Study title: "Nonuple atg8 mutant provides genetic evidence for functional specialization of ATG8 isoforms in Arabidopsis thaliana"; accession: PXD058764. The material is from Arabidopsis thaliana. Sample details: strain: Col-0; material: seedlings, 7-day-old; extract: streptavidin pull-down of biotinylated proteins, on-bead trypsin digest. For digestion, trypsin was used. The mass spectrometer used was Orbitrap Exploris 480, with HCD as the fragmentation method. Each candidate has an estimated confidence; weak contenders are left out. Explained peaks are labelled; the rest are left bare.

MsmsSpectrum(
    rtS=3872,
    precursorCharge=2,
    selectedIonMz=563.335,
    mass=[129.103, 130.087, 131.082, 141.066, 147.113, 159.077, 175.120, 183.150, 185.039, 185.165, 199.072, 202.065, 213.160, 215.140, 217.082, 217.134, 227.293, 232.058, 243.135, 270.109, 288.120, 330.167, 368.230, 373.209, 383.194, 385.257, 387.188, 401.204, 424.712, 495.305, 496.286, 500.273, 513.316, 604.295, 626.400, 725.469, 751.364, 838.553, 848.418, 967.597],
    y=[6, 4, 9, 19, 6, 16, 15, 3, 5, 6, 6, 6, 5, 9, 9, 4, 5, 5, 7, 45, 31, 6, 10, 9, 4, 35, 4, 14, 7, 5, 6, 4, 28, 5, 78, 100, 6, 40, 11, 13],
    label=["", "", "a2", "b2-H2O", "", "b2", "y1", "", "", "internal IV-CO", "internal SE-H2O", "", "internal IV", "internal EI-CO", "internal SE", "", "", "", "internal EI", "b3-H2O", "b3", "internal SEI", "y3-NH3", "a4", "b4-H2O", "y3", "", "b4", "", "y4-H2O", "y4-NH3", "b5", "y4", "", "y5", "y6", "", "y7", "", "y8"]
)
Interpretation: ASEIVLQPIR, probability 0.50 / ASEIVIQPIR, probability 0.50